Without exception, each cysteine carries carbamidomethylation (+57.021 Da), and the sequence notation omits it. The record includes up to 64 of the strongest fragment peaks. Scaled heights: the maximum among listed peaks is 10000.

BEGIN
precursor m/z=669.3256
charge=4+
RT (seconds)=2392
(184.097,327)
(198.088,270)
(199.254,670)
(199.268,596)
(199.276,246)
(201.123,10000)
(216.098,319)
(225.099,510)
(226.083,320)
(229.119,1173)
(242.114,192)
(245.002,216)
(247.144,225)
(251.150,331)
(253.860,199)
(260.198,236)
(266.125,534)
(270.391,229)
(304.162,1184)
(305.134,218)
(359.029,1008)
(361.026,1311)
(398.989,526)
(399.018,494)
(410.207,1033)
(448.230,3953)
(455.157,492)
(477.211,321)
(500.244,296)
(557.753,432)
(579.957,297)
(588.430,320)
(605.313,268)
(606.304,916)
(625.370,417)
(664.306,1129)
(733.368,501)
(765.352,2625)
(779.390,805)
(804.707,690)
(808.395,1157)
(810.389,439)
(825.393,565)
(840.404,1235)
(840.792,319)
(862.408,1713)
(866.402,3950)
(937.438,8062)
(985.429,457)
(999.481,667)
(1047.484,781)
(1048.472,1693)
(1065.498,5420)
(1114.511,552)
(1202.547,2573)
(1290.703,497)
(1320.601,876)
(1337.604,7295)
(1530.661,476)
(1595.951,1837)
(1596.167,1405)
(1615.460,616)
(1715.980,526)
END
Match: DLQNAHSHLTQNLHQATTTDSWR - high, 90%
Modifications: none; Share of listed intensity explained: 55%; Cleavages seen: 8 of 22; Order taken from the database: D1-L2, Q3-L13, T19-D20, S21-R23
Identified fragments: a2 at 201.123, y8 at 937.438, y9 at 1065.498, y3 at 448.230, y7 at 866.402, y6 at 765.352, y10 at 1202.547, y9-NH3 at 1048.472, b2 at 229.119, y5 at 664.306, y9-H2O at 1047.484, int HQ at 266.125, int HS at 225.099, int HL at 251.150, b15^3+ at 579.957

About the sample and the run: The analysed material came from Schistosoma mansoni. Recorded for this sample: material: esophageal fragment; time: adult, 45 days after mouse infection. The digesting enzyme was trypsin.